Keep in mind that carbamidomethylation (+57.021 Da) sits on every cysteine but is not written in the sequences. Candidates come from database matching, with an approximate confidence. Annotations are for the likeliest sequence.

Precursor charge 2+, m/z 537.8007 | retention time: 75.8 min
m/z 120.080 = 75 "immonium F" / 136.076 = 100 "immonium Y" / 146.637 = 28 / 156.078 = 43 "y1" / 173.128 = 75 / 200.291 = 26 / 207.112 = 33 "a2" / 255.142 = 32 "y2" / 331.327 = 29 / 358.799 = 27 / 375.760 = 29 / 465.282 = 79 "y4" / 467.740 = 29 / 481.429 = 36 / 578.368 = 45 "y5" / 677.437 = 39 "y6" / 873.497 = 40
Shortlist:
* FSYVLPLVH	99%
Mods: none | Chemical formula: C54H79N11O12 | Calculated monoisotopic mass: 1073.5910 Da | Taxon: Homo sapiens | Precursor neutral mass: 1073.587 Da | Specificity: one end was not made by the enzyme | Stretches of unproven order: F1-Y3, P6-L7

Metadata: Sample: Homo sapiens. Experimental condition: material: colon biopsy tissue; clinical group: severe ulcerative colitis; treatment: none (no infliximab history). The protease here was trypsin. Peptides were fragmented with HCD and the spectra were recorded on Orbitrap Exploris 480.